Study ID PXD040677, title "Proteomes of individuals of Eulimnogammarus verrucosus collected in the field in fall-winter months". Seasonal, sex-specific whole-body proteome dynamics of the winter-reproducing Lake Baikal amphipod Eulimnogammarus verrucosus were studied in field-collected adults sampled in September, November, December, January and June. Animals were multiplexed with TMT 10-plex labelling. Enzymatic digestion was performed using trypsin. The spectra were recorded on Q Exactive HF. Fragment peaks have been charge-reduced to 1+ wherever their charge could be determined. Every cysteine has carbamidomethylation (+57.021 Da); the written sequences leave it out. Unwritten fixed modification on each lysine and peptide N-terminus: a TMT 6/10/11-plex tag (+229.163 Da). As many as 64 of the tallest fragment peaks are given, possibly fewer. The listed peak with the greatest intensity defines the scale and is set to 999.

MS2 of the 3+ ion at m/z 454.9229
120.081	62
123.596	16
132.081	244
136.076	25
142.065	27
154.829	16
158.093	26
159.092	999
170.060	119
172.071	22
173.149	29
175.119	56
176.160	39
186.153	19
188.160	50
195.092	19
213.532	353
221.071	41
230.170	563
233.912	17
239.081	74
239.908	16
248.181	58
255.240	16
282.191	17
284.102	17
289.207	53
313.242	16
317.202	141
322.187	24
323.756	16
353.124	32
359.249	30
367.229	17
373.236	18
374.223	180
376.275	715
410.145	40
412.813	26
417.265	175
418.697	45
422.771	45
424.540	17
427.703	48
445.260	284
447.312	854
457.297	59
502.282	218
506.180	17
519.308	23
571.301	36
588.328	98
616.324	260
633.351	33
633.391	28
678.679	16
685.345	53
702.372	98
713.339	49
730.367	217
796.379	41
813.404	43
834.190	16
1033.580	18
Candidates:
1. SGAGNNWAK (0.99)
Modifications: only the fixed ones
Molecular formula: C54[13C]8H97N15[15N]2O17
Theoretical neutral mass: 1361.7457 Da
Explained intensity: 71%
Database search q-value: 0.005
Neutral mass: 1361.747 Da
Cleavage: one end was not made by the enzyme
Order not fixed by the main ion series: none
Interpreted peaks: 159.092 = imm W, 447.312 = y_2, 376.275 = y_1, 230.170 = whole tag, 445.260 = b_3, 616.324 = b_5, 502.282 = b_4, 730.367 = b_6, 374.223 = b_2, 417.265 = a_3, 317.202 = b_1, 702.372 = a_6, 588.328 = a_5, 289.207 = a_1, 713.339 = b_6-NH3, 359.249 = y_1-NH3, 633.391 = y_3, 172.071 = int(GN)